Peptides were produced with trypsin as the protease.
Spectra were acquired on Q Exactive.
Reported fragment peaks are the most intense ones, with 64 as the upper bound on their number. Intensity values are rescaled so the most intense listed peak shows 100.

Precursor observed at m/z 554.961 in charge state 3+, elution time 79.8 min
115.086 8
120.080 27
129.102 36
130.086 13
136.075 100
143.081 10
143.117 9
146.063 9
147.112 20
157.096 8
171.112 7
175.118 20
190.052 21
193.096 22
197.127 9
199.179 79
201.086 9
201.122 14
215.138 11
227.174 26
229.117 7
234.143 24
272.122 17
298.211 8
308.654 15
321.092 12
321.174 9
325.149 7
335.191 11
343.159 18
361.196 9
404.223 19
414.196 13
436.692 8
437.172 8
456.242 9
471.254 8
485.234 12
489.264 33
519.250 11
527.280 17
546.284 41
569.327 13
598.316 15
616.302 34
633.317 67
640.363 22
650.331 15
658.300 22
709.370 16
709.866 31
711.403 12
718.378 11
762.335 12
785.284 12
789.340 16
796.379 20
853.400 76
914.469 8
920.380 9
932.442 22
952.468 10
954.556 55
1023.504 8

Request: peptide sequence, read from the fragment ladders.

The neutral mass of the precursor (m/z 554.961, 3+) is 1661.861 Da.

The y series goes from the C-terminus, and its starting value is water plus a proton (19.018):
y1 147.112: +128.094 = K
y2 234.143: +87.031 = S
y3 335.191: +101.048 = T
y5 489.264: +154.073 = a gap that could be G + P
y6 546.284: +57.020 = G
y7 633.317: +87.033 = S
y8 796.379: +163.062 = Y
y9 853.400: +57.021 = G
y10 952.468: +99.068 = V
y11 1023.504: +71.036 = A
From the final y ion to the whole peptide (MH+): 639.36 = an open gap

Start at 1.007 (a proton) and follow the b series from the N-terminus:
b2 227.174: +226.167 = a mass that would fit L/I + L/I
b3 298.211: +71.037 = A
b? 569.327: +271.116 = a gap that could be D + R
b? 640.363: +71.036 = A
b? 711.403: +71.040 = A

Reading, N- to C-terminus: {226.167}A{271.116}AAVGYSG{154.073}TSK (unresolved stretches are given as masses).

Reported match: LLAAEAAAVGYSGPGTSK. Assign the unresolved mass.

226.167 = LL (calculated 226.168)
271.116 = AEA (calculated 271.117)
154.073 = PG (calculated 154.074)
The whole peptide comes to 1661.862 Da, against 1661.861 measured.

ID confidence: 99%
Assigned peaks: 136.075 -> immonium Y, 199.179 -> a2, 853.400 -> y9, 633.317 -> y7, 546.284 -> y6, 129.102 -> y1-H2O, 489.264 -> y5, 227.174 -> b2, 234.143 -> y2, 640.363 -> b7, 147.112 -> y1, 796.379 -> y8, 343.159 -> internal AAEA, 272.122 -> internal AAE, 130.086 -> y1-NH3, 569.327 -> b6, 711.403 -> b8, 335.191 -> y3, 952.468 -> y10, 143.081 -> internal AA, 201.086 -> internal AE, 143.117 -> internal AV-CO, 115.086 -> internal AA-CO, 471.254 -> y5-H2O, 1023.504 -> y11, 298.211 -> b3, 157.096 -> internal VG, 171.112 -> internal AV